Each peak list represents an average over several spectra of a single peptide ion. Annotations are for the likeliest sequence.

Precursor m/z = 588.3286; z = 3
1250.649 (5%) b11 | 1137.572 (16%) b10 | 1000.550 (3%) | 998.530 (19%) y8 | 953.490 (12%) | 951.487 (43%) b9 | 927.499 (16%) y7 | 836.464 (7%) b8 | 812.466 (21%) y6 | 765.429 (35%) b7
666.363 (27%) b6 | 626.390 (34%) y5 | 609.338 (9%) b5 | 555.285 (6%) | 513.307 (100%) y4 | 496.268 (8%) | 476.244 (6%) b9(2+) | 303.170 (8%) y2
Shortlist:
  NRPQLGVADWLPLQR (confidence 0.99)
Molecular formula: C79H127N25O21
Calculated mass: 1761.9638 Da
Share of listed intensity explained: 92%
Residues whose order the peaks leave open: N1-L5, P12-L13, Q14-R15

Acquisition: Source organism: Zea mays. Peptides were fragmented with CID.